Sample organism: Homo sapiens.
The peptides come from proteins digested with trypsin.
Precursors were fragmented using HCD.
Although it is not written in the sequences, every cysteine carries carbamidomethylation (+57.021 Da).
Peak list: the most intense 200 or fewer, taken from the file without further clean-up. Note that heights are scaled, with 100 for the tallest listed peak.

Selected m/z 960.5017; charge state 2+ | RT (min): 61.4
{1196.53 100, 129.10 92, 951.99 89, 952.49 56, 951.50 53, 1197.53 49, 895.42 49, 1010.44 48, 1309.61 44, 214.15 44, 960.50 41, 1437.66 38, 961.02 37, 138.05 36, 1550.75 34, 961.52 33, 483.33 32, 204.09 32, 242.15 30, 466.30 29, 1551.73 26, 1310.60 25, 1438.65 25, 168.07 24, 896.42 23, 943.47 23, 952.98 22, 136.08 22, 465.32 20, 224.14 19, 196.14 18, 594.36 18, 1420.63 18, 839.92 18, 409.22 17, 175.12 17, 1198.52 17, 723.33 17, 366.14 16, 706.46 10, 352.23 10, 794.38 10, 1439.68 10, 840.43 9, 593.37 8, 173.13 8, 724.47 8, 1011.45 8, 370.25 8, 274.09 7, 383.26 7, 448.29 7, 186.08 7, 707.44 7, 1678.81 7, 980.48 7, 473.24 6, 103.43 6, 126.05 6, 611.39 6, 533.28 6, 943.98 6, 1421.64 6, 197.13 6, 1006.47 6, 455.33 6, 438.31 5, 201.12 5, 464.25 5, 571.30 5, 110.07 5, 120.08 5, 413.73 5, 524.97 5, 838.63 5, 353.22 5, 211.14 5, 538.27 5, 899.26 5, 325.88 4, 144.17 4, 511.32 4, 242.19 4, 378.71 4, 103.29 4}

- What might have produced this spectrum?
  QIKLQIWDTAGQESFR - very high

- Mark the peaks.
  1196.53 is y_10; 951.99 is precursor-NH3++; 952.49 is precursor-NH3++ isotope; 951.50 is precursor-H2O++; 1197.53 is y_10 isotope; 895.42 is y_8; 1010.44 is y_9; 1309.61 is y_11; 214.15 is a_2; 960.50 is precursor++; 1437.66 is y_12; 1550.75 is y_13; 483.33 is b_4; 242.15 is b_2; 466.30 is b_4-NH3; 896.42 is y_8 isotope; 465.32 is b_4-H2O; 224.14 is b_2-H2O; 594.36 is b_5-NH3; 1420.63 is y_12-NH3; 839.92 is y_14++; 409.22 is y_3; 175.12 is y_1; 1198.52 is y_10 2nd isotope; 723.33 is y_6; 706.46 is b_6-H2O; 352.23 is b_3-H2O; 794.38 is y_7; 840.43 is y_14++ isotope; 593.37 is b_5-H2O; 724.47 is b_6; 1011.45 is y_9 isotope; 370.25 is b_3; 707.44 is b_6-NH3; 611.39 is b_5; 1421.64 is y_12-NH3 isotope; 455.33 is a_4; 120.08 is imm(F); 353.22 is b_3-NH3; 538.27 is y_4; 242.19 is int(IK)

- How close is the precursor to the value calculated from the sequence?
  A theoretical m/z of 960.5023 puts the error at -0.7 ppm.

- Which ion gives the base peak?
  m/z 1196.53 is y_10: the last 10 residues (WDTAGQESFR), charge 1+.